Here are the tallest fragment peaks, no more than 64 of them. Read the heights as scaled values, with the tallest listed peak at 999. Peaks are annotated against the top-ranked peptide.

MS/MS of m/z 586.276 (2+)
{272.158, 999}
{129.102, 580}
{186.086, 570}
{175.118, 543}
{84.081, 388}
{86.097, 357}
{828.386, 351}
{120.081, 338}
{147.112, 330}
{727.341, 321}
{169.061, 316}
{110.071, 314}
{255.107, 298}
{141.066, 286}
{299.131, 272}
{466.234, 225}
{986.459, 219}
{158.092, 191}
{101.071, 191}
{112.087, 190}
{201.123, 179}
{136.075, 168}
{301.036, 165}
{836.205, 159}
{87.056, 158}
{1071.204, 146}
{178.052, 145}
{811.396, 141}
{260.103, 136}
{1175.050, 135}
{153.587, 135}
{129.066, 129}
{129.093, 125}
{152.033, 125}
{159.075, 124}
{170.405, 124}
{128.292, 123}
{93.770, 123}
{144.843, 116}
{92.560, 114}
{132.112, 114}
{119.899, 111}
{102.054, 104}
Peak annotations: 175.118: y1 +R; 466.234: y3 +YQ; 727.341: y5 +NF; 828.386: y6 +T; 986.459: y8 +SA; 186.086: b2 +AN; 169.061: b2-17; 255.107: b3-18; 158.092: a2; 101.071: imm. Q; 112.087: imm. R-17; 120.081: imm. F; 136.075: imm. Y
Best candidate: ANSATNFYQR
Confidence: 0.99
Modified residues: none
Theoretical neutral mass: 1170.5418 Da
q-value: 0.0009
Protein: Putative helicase (NITMOv2_3787, A0A0K2GGT4)
Position in protein: 84-93
Species: Nitrospira moscoviensis
Precursor neutral mass: 1170.537 Da

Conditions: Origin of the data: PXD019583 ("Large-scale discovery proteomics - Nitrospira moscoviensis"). The origin of the sample is Nitrospira moscoviensis. Conditions of this sample: run type: fraction series; strain: M-1; genome: NZ_CP011801.1; material: cells; medium: NOB mineral salts medium with nitrite; setting: membrane bioreactor, steady state; extract: soluble protein fraction, high pH reversed-phase fractionated; fraction: high pH fraction 3. The proteins had been digested by trypsin. The data come from Q Exactive.